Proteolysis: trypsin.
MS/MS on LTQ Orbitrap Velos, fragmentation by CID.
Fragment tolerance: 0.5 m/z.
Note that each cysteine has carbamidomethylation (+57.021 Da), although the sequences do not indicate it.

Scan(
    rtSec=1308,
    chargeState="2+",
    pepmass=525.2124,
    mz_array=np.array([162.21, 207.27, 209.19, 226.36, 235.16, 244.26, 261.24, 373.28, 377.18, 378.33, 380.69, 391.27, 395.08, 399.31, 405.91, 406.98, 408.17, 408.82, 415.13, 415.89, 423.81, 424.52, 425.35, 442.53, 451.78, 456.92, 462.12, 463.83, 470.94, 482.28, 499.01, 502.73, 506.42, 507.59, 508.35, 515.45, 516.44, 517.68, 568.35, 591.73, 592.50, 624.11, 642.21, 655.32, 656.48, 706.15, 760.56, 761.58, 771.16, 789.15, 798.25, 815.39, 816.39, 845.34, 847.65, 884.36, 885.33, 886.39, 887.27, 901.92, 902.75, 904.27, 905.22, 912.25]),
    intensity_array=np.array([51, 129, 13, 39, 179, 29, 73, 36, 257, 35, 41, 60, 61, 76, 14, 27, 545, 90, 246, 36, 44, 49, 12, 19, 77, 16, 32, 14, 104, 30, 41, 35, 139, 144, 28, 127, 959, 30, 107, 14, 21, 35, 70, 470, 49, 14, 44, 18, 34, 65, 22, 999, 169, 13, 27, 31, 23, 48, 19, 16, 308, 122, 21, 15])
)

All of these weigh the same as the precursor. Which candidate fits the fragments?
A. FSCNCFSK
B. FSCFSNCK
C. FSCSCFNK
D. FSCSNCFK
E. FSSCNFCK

Choose C, FSCSCFNK.

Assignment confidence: 99%
Peak labels: a2 at 207.27, b2 at 235.16, y2-NH3 at 244.26, y2 at 261.24, b3-H2O at 377.18, b3-H2O isotope at 378.33, y3-NH3 at 391.27, b3 at 395.08, y3 at 408.17, y7²⁺ at 451.78, b4 at 482.28, parent-H2O²⁺ at 516.44, y4 at 568.35, b5-H2O at 624.11, b5 at 642.21, y5 at 655.32, y5 isotope at 656.48, b6-H2O at 771.16, y6-NH3 at 798.25, y6 at 815.39, y6 isotope at 816.39, y7-H2O at 884.36, b7-NH3 at 886.39, b7-NH3 isotope at 887.27, y7 at 902.75